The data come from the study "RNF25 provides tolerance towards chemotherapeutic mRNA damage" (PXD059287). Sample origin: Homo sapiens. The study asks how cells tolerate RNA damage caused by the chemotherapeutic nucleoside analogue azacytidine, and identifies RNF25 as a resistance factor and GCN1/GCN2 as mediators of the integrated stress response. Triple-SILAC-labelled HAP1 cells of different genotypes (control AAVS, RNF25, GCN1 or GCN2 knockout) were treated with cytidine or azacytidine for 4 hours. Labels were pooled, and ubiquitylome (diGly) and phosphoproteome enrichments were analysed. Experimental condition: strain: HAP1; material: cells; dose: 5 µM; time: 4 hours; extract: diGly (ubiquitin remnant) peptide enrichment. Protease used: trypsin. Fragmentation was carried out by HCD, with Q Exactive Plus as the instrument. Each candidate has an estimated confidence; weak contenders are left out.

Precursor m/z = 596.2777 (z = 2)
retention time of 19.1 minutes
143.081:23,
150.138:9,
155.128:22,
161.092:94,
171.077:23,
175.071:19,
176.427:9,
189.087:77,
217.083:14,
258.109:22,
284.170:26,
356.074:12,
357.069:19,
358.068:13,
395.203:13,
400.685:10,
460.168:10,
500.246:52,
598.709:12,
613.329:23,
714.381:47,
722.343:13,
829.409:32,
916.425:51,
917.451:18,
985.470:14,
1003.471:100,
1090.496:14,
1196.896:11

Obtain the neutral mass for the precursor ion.
1190.541 Da, found by subtracting 1.00728 from the m/z and multiplying the difference by 2.

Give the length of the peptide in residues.
The peptide is 11 residues long.

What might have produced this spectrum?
{"TSSSDTLSEEK(+8)": "almost certain"}

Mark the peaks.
[(1003.47, "y9"), (161.09, "a2"), (189.09, "b2"), (500.25, "y4"), (916.43, "y8"), (714.38, "y6"), (829.41, "y7"), (284.17, "y2"), (171.08, "b2-18"), (613.33, "y5"), (258.11, "b3-18"), (155.13, "y1"), (175.07, "int. SS"), (985.47, "y9-18"), (217.08, "int. DT"), (1090.50, "y10"), (395.20, "y3-18"), (460.17, "b5-18")]